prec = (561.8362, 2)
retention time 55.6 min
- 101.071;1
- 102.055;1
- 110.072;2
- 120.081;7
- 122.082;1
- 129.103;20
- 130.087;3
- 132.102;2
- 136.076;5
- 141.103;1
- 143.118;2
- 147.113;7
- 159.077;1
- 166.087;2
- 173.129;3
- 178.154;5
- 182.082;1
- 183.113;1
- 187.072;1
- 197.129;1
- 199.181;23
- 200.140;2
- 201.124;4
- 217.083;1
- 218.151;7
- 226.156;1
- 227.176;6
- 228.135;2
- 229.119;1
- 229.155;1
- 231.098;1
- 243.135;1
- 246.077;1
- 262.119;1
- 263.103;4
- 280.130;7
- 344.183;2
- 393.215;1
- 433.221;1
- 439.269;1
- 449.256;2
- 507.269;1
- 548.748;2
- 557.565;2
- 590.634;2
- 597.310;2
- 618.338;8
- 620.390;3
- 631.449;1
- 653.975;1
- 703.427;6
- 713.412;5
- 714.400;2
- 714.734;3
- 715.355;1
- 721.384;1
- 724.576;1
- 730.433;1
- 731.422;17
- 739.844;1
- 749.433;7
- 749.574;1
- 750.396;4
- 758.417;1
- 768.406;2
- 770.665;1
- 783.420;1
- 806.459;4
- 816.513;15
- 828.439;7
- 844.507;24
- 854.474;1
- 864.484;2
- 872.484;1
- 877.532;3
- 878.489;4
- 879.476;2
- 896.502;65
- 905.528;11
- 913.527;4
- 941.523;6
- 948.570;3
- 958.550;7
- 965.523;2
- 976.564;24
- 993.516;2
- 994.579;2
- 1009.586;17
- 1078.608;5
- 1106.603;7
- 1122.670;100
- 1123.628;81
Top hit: LIFERFVAK (confidence 99%)
Modified residues: none
Mass error: -1.7 ppm
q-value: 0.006
Protein match: Ceramide synthase 6 (CERS6, Q6ZMG9)
Location: 53-61
Protein's organism: Homo sapiens
Precursor neutral mass: 1121.658 Da
Marked peaks:
102.055	imm. E
120.081	imm. F
129.103	y1-18
130.087	y1-17
147.113	y1
199.181	a2
200.140	y2-18
201.124	y2-17
218.151	y2
227.176	b2
433.221	internal FER
620.390	y5
731.422	y6-18
749.433	y6
806.459	b6
877.532	a7
878.489	y7-18
879.476	y7-17
896.502	y7
905.528	b7
948.570	a8
958.550	b8-18
976.564	b8
1009.586	y8
1122.670	precursor

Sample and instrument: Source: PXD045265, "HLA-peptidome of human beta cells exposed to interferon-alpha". The sample was sourced from Homo sapiens. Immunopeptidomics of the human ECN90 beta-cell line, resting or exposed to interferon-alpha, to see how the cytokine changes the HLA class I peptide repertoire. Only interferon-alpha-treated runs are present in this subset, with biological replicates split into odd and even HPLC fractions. Recorded for this sample: strain: ECN90 beta-cell line; material: pancreatic beta cells; treatment: interferon-alpha; fraction: odd HPLC fractions pool. These are peptides measured without any protease digest. Spectra were acquired on Q Exactive HF.